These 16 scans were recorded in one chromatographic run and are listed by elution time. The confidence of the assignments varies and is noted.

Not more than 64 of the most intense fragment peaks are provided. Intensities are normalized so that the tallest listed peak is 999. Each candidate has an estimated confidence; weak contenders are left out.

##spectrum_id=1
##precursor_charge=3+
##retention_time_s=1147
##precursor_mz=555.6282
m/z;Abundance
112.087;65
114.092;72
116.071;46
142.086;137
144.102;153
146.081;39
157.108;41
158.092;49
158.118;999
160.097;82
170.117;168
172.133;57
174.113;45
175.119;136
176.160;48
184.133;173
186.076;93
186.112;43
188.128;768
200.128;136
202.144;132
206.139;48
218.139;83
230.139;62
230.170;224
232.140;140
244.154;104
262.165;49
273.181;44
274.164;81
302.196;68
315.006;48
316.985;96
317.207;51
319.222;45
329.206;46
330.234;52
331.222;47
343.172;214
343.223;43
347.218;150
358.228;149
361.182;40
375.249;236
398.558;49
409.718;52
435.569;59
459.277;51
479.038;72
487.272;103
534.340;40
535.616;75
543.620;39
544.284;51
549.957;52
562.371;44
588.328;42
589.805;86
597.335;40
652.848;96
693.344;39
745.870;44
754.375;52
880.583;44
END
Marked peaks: 175.119: y1 +R, 232.140: y2 +G, 361.182: y3 +E, 589.805: y8(2+), 358.228: b1 +(+229.16)-Q, 487.272: b2 +E, 652.848: b7(2+), 157.108: y1-18, 158.092: y1-17, 343.172: y3-18, 330.234: a1, 459.277: a2, 549.957: parent-17(3+), 112.087: immonium R-17, 230.170: whole tag
Rank 1: (+229.16)-QEPVK(+229.16)PEEGR plus a calcium ion in place of two protons (+37.947 Da), site not determined - 90%
Observed mass: 1663.863 Da

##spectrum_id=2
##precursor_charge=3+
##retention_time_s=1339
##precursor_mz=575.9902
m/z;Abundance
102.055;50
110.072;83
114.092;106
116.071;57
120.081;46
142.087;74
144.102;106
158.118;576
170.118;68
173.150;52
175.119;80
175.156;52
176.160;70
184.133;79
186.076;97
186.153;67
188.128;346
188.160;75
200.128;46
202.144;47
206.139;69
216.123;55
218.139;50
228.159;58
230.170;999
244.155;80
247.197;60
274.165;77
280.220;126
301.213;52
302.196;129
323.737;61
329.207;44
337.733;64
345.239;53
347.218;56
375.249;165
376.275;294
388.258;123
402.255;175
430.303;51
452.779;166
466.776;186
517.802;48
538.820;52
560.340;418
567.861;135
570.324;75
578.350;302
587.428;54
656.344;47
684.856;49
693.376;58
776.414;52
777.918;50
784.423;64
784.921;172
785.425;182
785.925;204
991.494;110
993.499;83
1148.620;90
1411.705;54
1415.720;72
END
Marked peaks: 376.275: y1 +K(+229.16), 578.350: y2 +W(+15.99), 693.376: y3 +D, 587.428: b1 +(+229.16)-K(+229.16), 337.733: b2(2+) +S, 402.255: b3(2+) +E, 466.776: b4(2+) +E, 1148.620: b6 +TD, 560.340: y2-18, 776.414: y4-18, 102.055: immonium E, 230.170: whole tag
Rank 1: (+229.16)-K(+229.16)SEETDW(+15.99)K(+229.16) - 90%
Calculated monoisotopic mass: 1724.9554 Da; Observed mass: 1724.949 Da; Order taken from the database: none

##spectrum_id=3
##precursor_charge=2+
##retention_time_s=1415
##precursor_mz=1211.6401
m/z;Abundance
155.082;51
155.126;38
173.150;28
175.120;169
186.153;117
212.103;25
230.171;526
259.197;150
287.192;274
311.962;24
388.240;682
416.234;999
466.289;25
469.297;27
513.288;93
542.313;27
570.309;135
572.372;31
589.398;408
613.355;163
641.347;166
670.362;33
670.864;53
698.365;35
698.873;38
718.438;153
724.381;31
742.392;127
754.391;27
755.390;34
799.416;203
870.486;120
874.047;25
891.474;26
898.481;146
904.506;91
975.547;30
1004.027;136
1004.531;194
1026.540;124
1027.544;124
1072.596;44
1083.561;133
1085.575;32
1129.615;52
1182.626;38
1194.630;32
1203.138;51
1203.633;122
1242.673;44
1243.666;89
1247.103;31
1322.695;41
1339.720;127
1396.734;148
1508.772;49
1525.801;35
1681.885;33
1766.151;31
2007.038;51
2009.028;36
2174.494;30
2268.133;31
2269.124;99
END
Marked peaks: 175.120: y1 +R, 589.398: y3 +GK(+229.16), 718.438: y4 +E, 904.506: y6 +GE, 975.547: y7 +A, 1072.596: y8 +P, 1129.615: y9 +G, 1242.673: y10 +P(+15.99), 1339.720: y11 +P, 670.362: y11(2+), 1396.734: y12 +G, 698.873: y12(2+), 891.474: y16(2+), 2007.038: y19 +PGA, 1004.027: y19(2+), 287.192: b1 +(+229.16)-G, 416.234: b2 +E, 513.288: b3 +P, 570.309: b4 +G, 641.347: b5 +A, 742.392: b6 +T, 799.416: b7 +G, 898.481: b8 +V, 1026.540: b9 +Q, 1083.561: b10 +G, 572.372: y3-17, 1322.695: y11-17, 754.391: y13-17(2+), 724.381: b6-18, 259.197: a1, 388.240: a2, 542.313: a4, 613.355: a5, 870.486: a8, 1203.138: parent-17(2+), 155.082: int. PG, 230.171: whole tag, 670.864: y11(2+) isotope, 1004.531: y19(2+) isotope, 1027.544: b9 isotope, 1203.633: parent-17(2+) isotope
Rank 1: (+229.16)-GEPGATGVQGPP(+15.99)GPAGEEGK(+229.16)R - 75%
Observed mass: 2421.266 Da

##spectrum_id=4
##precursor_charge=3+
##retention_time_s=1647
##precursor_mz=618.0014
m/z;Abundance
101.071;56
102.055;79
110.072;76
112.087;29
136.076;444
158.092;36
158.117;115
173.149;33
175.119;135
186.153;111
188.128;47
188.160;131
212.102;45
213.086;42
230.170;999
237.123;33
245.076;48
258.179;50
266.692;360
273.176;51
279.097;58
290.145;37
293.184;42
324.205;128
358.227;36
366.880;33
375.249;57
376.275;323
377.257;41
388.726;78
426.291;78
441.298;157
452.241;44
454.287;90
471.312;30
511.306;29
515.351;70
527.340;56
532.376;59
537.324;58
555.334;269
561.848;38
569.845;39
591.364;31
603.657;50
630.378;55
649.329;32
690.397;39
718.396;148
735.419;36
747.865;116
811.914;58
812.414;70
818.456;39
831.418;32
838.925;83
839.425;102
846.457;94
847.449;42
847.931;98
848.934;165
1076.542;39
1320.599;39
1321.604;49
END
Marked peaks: 376.275: y1 +K(+229.16), 532.376: y2 +R, 266.692: y2(2+), 324.205: y3(2+) +D, 388.726: y4(2+) +E, 649.329: y8(2+), 454.287: b2 +(+229.16)-E(-18.01)L, 555.334: b3 +T, 718.396: b4 +Y, 846.457: b5 +Q, 1076.542: b7 +TE, 515.351: y2-17, 258.179: y2-17(2+), 630.378: y3-17, 537.324: b3-18, 426.291: a2, 527.340: a3, 690.397: a4, 818.456: a5, 101.071: immonium Q, 102.055: immonium E, 112.087: immonium R-17, 136.076: immonium Y, 230.170: whole tag
Rank 1: (+229.16)-E(-18.01)LTYQTEEDRK(+229.16) - 80%; else (+229.16)-ELT(-18.01)YQTEEDRK(+229.16) - 10%
Positional isomers that this scan does not fully resolve.
Observed mass: 1850.982 Da

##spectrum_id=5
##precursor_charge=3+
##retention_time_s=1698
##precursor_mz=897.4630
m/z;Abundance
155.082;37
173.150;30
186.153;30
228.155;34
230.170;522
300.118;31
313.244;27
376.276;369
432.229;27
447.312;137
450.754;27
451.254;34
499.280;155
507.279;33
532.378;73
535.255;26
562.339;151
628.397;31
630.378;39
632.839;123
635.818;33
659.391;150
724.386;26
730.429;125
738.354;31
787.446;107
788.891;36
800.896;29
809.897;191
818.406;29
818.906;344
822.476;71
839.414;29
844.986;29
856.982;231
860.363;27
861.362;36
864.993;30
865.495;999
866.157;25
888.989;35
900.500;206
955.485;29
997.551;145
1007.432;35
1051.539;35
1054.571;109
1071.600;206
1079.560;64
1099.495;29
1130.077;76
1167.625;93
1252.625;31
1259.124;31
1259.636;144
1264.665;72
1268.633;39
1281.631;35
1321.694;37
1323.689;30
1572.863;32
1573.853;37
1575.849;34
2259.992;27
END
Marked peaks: none
Rank 1: unassigned
Observed mass: 2689.367 Da

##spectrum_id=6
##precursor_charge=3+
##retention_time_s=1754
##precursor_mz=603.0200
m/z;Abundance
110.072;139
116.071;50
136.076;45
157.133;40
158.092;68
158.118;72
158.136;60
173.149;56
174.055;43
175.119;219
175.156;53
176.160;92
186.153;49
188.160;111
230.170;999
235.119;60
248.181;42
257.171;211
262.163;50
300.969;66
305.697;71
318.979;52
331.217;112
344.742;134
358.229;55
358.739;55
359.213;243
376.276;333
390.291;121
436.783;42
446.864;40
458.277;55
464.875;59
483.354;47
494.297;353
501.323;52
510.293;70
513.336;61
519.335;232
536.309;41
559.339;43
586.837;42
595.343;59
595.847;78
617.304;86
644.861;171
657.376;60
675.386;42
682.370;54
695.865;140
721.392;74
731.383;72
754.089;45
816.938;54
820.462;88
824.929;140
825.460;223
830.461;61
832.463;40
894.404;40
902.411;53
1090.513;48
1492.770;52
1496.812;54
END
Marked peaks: 376.276: y1 +K(+229.16), 519.335: y2 +E(+14.02), 721.392: y4 +SD, 820.462: y5 +V, 675.386: y8(2+) +GK(+229.16)D, 359.213: b1 +(+229.16)-E, 458.277: b2 +V, 436.783: b4(2+) +GK(+229.16), 494.297: b5(2+) +D, 644.861: b8(2+) +VSD, 501.323: y2-18, 331.217: a1, 230.170: whole tag
Rank 1: (+229.16)-EVGK(+229.16)DVSDE(+14.02)K(+229.16) - 90%
Calculated monoisotopic mass: 1806.0343 Da; Observed mass: 1806.038 Da; Order taken from the database: G3-K4, S7-D8

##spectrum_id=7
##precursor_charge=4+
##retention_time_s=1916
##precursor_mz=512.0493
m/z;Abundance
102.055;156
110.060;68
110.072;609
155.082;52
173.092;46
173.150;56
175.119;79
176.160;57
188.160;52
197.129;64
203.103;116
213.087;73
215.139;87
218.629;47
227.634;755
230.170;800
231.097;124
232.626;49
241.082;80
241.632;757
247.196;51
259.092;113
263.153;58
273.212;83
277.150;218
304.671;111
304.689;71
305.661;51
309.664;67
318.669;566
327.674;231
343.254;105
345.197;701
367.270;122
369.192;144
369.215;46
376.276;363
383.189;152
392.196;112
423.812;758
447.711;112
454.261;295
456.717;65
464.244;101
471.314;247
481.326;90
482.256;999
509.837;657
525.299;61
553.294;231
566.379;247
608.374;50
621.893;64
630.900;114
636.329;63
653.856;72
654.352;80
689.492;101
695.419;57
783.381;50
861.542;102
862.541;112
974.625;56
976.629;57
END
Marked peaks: 376.276: y1 +K(+229.16), 367.270: y2(2+) +K(+229.16), 423.812: y3(2+) +L, 481.326: y4(2+) +D, 509.837: y5(2+) +G, 566.379: y6(2+) +L, 630.900: y7(2+) +E, 695.419: y8(2+) +E, 345.197: b1 +(+229.16)-D, 482.256: b2 +H, 241.632: b2(2+), 553.294: b3 +A, 277.150: b3(2+), 327.674: b4(2+) +T, 783.381: b5 +E, 392.196: b5(2+), 456.717: b6(2+) +E, 621.893: y7-18(2+), 464.244: b2-18, 232.626: b2-18(2+), 636.329: b4-18, 318.669: b4-18(2+), 383.189: b5-18(2+), 447.711: b6-18(2+), 454.261: a2, 525.299: a3, 155.082: int. AT-18, 173.092: int. AT, 203.103: int. TE-28, 213.087: int. TE-18, 231.097: int. TE, 241.082: int. EE-18, 259.092: int. EE, 102.055: immonium E, 110.072: immonium H, 230.170: whole tag
Rank 1: (+229.16)-DHATEELGDLK(+229.16)K(+229.16) with an M+2 precursor - 99%
Calculated monoisotopic mass: 2042.1617 Da; Observed mass: 2044.168 Da (M+2 peak); Order taken from the database: none

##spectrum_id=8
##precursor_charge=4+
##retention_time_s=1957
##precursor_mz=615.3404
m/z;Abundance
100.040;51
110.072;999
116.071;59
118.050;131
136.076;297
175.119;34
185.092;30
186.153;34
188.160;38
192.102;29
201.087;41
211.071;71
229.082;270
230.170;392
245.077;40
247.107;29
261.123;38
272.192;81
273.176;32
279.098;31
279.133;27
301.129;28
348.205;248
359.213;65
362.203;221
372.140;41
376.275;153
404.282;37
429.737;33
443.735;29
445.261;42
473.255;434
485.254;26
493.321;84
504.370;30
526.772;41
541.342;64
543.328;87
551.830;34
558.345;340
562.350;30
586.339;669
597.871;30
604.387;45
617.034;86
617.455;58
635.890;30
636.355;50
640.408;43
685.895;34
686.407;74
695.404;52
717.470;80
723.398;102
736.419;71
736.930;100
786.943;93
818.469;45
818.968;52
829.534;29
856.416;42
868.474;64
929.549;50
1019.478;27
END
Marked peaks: 376.275: y1 +K(+229.16), 604.387: y2 +K(+100.02), 717.470: y3 +I, 929.549: y5 +PD, 543.328: y6(2+) +R, 636.355: y8(2+) +AD, 685.895: y9(2+) +V, 736.419: y10(2+) +T, 786.943: y11(2+) +T, 868.474: y12(2+) +Y, 359.213: b1 +(+229.16)-E, 473.255: b2 +N, 586.339: b3 +L, 723.398: b4 +H, 362.203: b4(2+), 443.735: b5(2+) +Y, 485.254: b6-18(2+), 445.261: a2, 558.345: a3, 695.404: a4, 301.129: int. HY, 110.072: immonium H, 136.076: immonium Y, 230.170: whole tag
Rank 1: (+229.16)-ENLHYTTVADRPDIK(+100.02)K(+229.16) - 80%
Observed mass: 2457.332 Da

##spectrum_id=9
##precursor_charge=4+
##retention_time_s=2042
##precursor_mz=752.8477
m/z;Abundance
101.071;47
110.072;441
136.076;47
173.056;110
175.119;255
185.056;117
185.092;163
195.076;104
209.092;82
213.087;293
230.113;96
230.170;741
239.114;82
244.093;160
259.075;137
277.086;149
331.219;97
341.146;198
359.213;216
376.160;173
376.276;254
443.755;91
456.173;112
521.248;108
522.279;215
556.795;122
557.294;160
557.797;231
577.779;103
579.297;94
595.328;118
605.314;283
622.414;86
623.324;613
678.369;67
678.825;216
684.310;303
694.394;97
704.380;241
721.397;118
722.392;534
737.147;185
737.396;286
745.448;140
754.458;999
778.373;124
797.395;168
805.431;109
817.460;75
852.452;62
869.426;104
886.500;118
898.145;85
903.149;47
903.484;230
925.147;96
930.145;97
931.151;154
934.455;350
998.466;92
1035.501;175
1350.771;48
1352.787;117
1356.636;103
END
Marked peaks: 175.119: y1 +R, 521.248: y3 +QW(+31.99), 684.310: y4 +Y, 797.395: y5 +I, 934.455: y6 +H, 1035.501: y7 +T, 1356.636: y10 +PSH, 678.825: y10(2+), 778.373: y13(2+) +GAA, 359.213: b1 +(+229.16)-E, 522.279: b2 +Y, 623.324: b3 +T, 722.392: b4 +V, 869.426: b5 +M(+15.99), 998.466: b6 +E, 376.160: y2-17, 577.779: y8-18(2+), 605.314: b3-18, 704.380: b4-18, 805.431: b5-64, 331.219: a1, 595.328: a3, 694.394: a4, 173.056: int. DG, 185.092: int. PS, 213.087: int. PD, 239.114: int. HT, 244.093: int. DQ, 259.075: int. M(+15.99)E-18, 277.086: int. M(+15.99)E, 341.146: int. PDQ, 456.173: int. PDQD, 101.071: immonium Q, 110.072: immonium H, 136.076: immonium Y, 230.170: whole tag
Rank 1: (+229.16)-EYTVM(+15.99)EPDQDGAAPSHTHIYQW(+31.99)R - 90%
Calculated monoisotopic mass: 3007.3609 Da; Observed mass: 3007.362 Da; Order taken from the database: P7-D10, G11-A13, P14-H16, Q21-W22

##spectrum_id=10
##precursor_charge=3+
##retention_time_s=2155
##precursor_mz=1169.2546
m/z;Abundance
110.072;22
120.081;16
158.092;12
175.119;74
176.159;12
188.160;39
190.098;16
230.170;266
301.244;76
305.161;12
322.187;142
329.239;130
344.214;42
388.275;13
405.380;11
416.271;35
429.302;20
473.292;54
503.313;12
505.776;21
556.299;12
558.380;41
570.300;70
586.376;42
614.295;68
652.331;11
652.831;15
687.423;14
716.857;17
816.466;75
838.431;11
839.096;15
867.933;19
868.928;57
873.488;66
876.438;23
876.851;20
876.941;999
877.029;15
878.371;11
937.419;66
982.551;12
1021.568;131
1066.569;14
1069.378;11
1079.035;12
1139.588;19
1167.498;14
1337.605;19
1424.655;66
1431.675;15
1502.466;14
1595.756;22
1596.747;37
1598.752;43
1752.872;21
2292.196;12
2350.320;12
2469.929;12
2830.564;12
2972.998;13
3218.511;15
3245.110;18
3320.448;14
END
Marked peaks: 175.119: y1 +R, 329.239: b1 +(+229.16)-V, 1596.747: b12, 1752.872: b13 +R, 876.941: b13(2+), 158.092: y1-17, 867.933: b13-18(2+), 301.244: a1, 110.072: immonium H, 120.081: immonium F, 230.170: whole tag
Rank 1: (+229.16)-VM(+15.99)EGLEAFDDLMRHSHIQPWYLRMER with an M+1 precursor - 25%; else (+229.16)-VMEGLEAFDDLM(+15.99)RHSHIQPWYLRMER with an M+1 precursor - 10%
Positional isomers that this scan does not fully resolve.
Observed mass: 3504.742 Da (M+1 peak)

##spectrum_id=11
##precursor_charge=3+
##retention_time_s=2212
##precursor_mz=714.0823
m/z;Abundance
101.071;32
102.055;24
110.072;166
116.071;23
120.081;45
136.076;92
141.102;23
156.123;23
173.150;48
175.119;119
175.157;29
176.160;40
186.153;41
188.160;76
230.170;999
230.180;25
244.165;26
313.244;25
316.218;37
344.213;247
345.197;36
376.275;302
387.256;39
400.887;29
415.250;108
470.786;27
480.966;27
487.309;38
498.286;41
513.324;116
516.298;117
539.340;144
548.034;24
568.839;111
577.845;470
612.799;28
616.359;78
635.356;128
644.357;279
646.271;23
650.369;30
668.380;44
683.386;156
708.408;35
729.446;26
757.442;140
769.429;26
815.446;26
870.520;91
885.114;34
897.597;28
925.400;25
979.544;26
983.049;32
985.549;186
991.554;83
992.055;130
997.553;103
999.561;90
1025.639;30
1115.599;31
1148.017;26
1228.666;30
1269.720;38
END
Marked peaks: 376.275: y1 +K(+229.16), 539.340: y2 +Y, 668.380: y3 +E, 1025.639: y4 +K(+229.16), 513.324: y4(2+), 577.845: y5(2+) +E, 1269.720: y6 +N(+0.98), 635.356: y6(2+), 344.213: b1 +(+229.16)-N, 415.250: b2 +A, 516.298: b3 +T, 644.357: b4 +Q, 757.442: b5 +I, 870.520: b6 +L, 985.549: b7 +N(+0.98), 650.369: y3-18, 568.839: y5-18(2+), 683.386: y7-17(2+), 498.286: b3-18, 316.218: a1, 387.256: a2, 616.359: a4, 729.446: a5, 487.309: int. EK(+229.16), 101.071: immonium Q, 102.055: immonium E, 136.076: immonium Y, 230.170: whole tag
Rank 1: (+229.16)-NATQILN(+0.98)EK(+229.16)EYK(+229.16) with an M+1 precursor - 90%
Calculated monoisotopic mass: 2138.2192 Da; Observed mass: 2139.225 Da (M+1 peak); Order taken from the database: none

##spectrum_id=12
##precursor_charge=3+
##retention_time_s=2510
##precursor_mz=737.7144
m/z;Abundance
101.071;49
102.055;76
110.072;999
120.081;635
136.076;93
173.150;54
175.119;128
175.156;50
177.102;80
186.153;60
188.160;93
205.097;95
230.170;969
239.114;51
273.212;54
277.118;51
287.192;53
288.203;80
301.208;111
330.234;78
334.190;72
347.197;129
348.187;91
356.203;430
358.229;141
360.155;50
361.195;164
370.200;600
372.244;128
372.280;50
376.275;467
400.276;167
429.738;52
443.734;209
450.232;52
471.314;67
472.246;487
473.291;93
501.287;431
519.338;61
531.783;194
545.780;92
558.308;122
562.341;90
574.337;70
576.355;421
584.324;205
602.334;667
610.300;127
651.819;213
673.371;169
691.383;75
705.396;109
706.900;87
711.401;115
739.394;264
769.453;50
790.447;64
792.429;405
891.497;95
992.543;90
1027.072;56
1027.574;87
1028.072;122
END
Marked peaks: 376.275: y1 +K(+229.16), 519.338: y2 +E(+14.02), 576.355: y3 +G, 705.396: y4 +E, 792.429: y5 +S, 891.497: y6 +V, 992.543: y7 +T, 301.208: b1 +(+229.16)-A, 372.244: b2 +A, 501.287: b3 +E, 602.334: b4 +T, 739.394: b5 +H, 370.200: b5(2+), 443.734: b6(2+) +F, 472.246: b7(2+) +G, 545.780: b8(2+) +F, 610.300: b9(2+) +E, 584.324: b4-18, 361.195: b5-18(2+), 651.819: b10-18(2+), 273.212: a1, 473.291: a3, 574.337: a4, 711.401: a5, 177.102: int. FG-28, 205.097: int. FG, 239.114: int. TH, 277.118: int. FE, 102.055: immonium E, 110.072: immonium H, 120.081: immonium F, 230.170: whole tag
Rank 1: (+229.16)-AAETHFGFETVSEGE(+14.02)K(+229.16) - 90%
Calculated monoisotopic mass: 2210.1261 Da; Observed mass: 2210.121 Da; Order taken from the database: none

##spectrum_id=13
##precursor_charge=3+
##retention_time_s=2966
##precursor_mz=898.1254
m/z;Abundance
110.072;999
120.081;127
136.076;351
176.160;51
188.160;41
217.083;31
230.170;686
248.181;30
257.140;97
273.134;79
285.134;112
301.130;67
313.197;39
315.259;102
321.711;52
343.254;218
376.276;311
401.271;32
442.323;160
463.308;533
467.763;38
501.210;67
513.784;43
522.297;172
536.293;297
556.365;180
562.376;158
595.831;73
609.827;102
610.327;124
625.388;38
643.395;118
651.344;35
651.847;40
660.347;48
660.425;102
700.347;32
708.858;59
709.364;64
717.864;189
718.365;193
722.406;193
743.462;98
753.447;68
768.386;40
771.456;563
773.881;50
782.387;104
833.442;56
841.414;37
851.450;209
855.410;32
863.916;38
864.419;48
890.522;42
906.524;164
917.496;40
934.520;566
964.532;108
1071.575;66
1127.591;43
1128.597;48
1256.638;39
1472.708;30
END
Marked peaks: 376.276: y1 +K(+229.16), 463.308: y2 +S, 562.376: y3 +V, 722.406: y4 +C(+57.02), 851.450: y5 +E, 964.532: y6 +L, 1127.591: y7 +Y, 1256.638: y8 +E, 1472.708: y10 +TD, 343.254: b1 +(+229.16)-L, 442.323: b2 +V, 556.365: b3 +N, 643.395: b4 +S, 771.456: b5 +Q, 934.520: b6 +Y, 1071.575: b7 +H, 536.293: b7(2+), 609.827: b8(2+) +F, 660.347: b9(2+) +T, 717.864: b10(2+) +D, 782.387: b11(2+) +E, 863.916: b12(2+) +Y, 833.442: y5-18, 625.388: b4-18, 753.447: b5-18, 917.496: b6-17, 651.344: b9-18(2+), 708.858: b10-18(2+), 855.410: b12-17(2+), 315.259: a1, 743.462: a5, 906.524: a6, 217.083: int. TD, 257.140: int. HF-28, 273.134: int. YH-28, 285.134: int. HF, 301.130: int. YH, 501.210: int. HFTD, 110.072: immonium H, 120.081: immonium F, 136.076: immonium Y, 230.170: whole tag, 610.327: b8(2+) isotope, 651.847: b9-18(2+) isotope, 709.364: b10-18(2+) isotope, 718.365: b10(2+) isotope, 864.419: b12(2+) isotope, 1128.597: y7 isotope
Rank 1: (+229.16)-LVNSQYHFTDEYLEC(+57.02)VSK(+229.16) with an M+2 precursor - 99%
Calculated monoisotopic mass: 2689.3463 Da; Observed mass: 2691.354 Da (M+2 peak); Order taken from the database: none

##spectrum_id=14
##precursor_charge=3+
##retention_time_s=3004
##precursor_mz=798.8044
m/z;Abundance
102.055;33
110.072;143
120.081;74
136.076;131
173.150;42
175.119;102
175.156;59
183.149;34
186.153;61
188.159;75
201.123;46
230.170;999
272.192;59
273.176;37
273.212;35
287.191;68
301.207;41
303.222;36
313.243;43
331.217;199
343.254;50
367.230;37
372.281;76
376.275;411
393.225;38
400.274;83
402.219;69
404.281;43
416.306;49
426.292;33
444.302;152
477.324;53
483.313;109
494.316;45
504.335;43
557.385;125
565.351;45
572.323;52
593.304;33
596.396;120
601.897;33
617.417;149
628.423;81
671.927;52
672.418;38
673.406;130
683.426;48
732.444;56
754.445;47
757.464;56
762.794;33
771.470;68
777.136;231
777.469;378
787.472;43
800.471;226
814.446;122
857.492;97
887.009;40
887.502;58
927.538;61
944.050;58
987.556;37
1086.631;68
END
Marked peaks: 376.275: y1 +K(+229.16), 504.335: y2 +Q, 617.417: y3 +L, 732.444: y4 +D, 601.897: y6(2+) +LK(+229.16), 331.217: b1 +(+229.16)-T, 444.302: b2 +I, 557.385: b3 +L, 628.423: b4 +A, 757.464: b5 +E, 987.556: b7 +TE, 426.292: b2-18, 303.222: a1, 416.306: a2, 777.136: parent-64(3+), 102.055: immonium E, 230.170: whole tag, 777.469: parent-64(3+) isotope
Rank 1: (+229.16)-TILAETEGM(+15.99)LK(+229.16)DLQK(+229.16) with an M+1 precursor - 99%
Calculated monoisotopic mass: 2392.3856 Da; Observed mass: 2393.391 Da (M+1 peak); Order taken from the database: T6-E7, G8-M9, L10-K11

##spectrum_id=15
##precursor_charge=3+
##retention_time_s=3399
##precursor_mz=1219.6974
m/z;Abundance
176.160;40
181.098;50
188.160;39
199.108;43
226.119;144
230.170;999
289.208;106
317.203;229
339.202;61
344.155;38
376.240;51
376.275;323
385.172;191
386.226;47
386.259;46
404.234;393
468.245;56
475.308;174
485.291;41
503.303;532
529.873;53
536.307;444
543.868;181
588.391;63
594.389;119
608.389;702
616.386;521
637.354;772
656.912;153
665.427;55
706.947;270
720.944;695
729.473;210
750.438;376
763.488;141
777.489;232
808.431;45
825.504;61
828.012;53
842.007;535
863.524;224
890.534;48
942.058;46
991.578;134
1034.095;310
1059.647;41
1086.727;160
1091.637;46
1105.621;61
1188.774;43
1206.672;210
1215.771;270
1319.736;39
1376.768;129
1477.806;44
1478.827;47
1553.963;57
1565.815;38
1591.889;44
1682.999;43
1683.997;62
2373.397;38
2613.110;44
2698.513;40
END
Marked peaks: 376.275: y1 +K(+229.16), 536.307: y2 +C(+57.02), 637.354: y3 +T, 750.438: y4 +I, 863.524: y5 +L, 991.578: y6 +Q, 1105.621: y7 +N, 1206.672: y8 +T, 1376.768: y10 +GI, 317.203: b1 +(+229.16)-S, 404.234: b2 +S, 503.303: b3 +V, 616.386: b4 +I, 729.473: b5 +I, 1086.727: b6 +K(+229.16), 543.868: b6(2+), 1215.771: b7 +E, 608.389: b7(2+), 656.912: b8(2+) +P, 720.944: b9(2+) +Q, 1553.963: b10 +I, 777.489: b10(2+), 1682.999: b11 +E, 842.007: b11(2+), 890.534: b12(2+) +P, 1034.095: b15(2+) +TAD, 386.226: b2-18, 485.291: b3-18, 289.208: a1, 376.240: a2, 475.308: a3, 588.391: a4, 181.098: int. PT-18, 199.108: int. PT, 226.119: int. PQ, 339.202: int. PQI, 344.155: int. TNQ, 385.172: int. PTAD, 468.245: int. EPQI, 230.170: whole tag, 1683.997: b11 isotope
Rank 1: (+229.16)-SSVIIK(+229.16)EPQIEPTADLTGITNQLITC(+57.02)K(+229.16) - 99%
Calculated monoisotopic mass: 3656.0679 Da; Observed mass: 3656.070 Da; Order taken from the database: T13-D15, L16-T17, G18-I19

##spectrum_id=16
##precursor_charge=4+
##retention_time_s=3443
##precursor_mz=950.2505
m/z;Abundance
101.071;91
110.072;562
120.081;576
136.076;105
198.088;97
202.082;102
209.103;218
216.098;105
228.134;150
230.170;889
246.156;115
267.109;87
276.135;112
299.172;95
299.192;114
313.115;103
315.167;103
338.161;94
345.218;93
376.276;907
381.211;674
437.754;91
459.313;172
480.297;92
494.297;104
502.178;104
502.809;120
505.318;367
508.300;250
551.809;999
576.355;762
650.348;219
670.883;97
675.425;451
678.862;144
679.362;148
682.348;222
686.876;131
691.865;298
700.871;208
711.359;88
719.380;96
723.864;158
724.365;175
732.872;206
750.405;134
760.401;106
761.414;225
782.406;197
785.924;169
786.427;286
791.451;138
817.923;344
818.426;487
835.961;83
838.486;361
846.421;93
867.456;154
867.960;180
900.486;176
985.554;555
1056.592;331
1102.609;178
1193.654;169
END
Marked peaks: 376.276: y1 +K(+229.16), 505.318: y2 +E, 576.355: y3 +A, 675.425: y4 +V, 838.486: y5 +Y, 985.554: y6 +F, 1056.592: y7 +A, 1193.654: y8 +H, 761.414: b4, 381.211: b4(2+), 437.754: b5(2+) +L, 494.297: b6(2+) +I, 1102.609: b7 +D, 551.809: b7(2+), 682.348: b9(2+) +M(+15.99)N, 732.872: b10(2+) +T, 782.406: b11(2+) +V, 817.923: b12(2+) +A, 867.456: b13(2+) +V, 723.864: b10-18(2+), 724.365: b10-17(2+), 198.088: int. NT-18, 202.082: int. SN, 209.103: int. HA, 216.098: int. NT, 228.134: int. VQ, 267.109: int. EH, 299.172: int. AVQ, 315.167: int. NTV, 101.071: immonium Q, 110.072: immonium H, 120.081: immonium F, 136.076: immonium Y, 230.170: whole tag, 818.426: b12(2+) isotope, 867.960: b13(2+) isotope
Rank 1: (+229.16)-YRPDLIDM(+15.99)NTVAVQSNLANLEHAFYVAEK(+229.16) with an M+2 precursor - 75%; else (+229.16)-YRPDLIDM(+15.99)NTVAVQSNLAN(+0.98)LEHAFYVAEK(+229.16) with an M+1 precursor - 15%; else (+229.16)-YRPDLIDM(+15.99)NTVAVQSN(+0.98)LANLEHAFYVAEK(+229.16) with an M+1 precursor - 5%
Deamidation and a 13C precursor both add about 1 Da.
Observed mass: 3796.973 Da (M+2 peak)

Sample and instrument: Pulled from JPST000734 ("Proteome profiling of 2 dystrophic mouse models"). Taxon: Mus musculus. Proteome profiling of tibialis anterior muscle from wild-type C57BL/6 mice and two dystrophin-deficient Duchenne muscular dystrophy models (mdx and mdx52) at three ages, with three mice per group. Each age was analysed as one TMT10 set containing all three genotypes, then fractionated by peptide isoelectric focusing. Recorded for this sample: strain: C57BL/6 background; material: tibialis anterior muscle; health: mixed: healthy and Duchenne muscular dystrophy models; multiplexed genotypes: wild type, mdx, mdx52 (3 mice each); fraction: IEF fraction 65. Digestion of the proteins employed trypsin. Spectra were acquired by HCD fragmentation; the instrument was Q Exactive.